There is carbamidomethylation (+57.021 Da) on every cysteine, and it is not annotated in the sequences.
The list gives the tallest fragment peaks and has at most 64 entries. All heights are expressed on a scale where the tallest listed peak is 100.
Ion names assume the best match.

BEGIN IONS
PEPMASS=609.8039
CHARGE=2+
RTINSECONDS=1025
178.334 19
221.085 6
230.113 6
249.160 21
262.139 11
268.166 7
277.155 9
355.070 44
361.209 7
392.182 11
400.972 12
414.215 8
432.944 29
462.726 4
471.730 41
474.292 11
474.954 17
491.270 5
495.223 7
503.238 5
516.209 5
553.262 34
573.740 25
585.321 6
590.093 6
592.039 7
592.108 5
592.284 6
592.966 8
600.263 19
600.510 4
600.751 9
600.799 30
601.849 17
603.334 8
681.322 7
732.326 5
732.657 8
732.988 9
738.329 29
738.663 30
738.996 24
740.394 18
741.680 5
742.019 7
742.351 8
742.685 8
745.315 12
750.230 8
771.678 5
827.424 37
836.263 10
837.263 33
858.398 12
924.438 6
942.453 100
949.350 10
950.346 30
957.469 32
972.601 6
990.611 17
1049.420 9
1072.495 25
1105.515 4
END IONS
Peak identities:
262.139 → y2
361.209 → y3
474.292 → y4
603.334 → y5
740.394 → y6
827.424 → y7
414.215 → y7^2+
942.453 → y8
471.730 → y8^2+
1105.515 → y9
553.262 → y9^2+
277.155 → b2
392.182 → b3
745.315 → b6
858.398 → b7
957.469 → b8
1072.495 → b9
585.321 → y5-H2O
924.438 → y8-H2O
462.726 → y8-H2O^2+
249.160 → a2
600.799 → parent-H2O^2+
Suggested sequence: LYDSHELVDK
Conf.: very high
Lower-ranked matches: none
Calculated mass: 1217.5928 Da
Share of listed intensity explained: 46%
Bonds covered: 9 of 9
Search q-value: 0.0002
Cleavage: one end was not made by the enzyme
Stretches of unproven order: none

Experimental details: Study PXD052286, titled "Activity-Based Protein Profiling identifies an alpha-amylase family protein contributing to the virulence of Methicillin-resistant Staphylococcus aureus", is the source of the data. The analysed material came from Staphylococcus aureus. Sample conditions: strain: USA300 JE2; material: cells; medium: tryptic soy agar with 100 mM MgCl2; time: 24 h growth; extract: streptavidin enrichment of probe-labelled proteins. The digestion used trypsin. Fragmentation was carried out by CID, with LTQ Orbitrap as the instrument.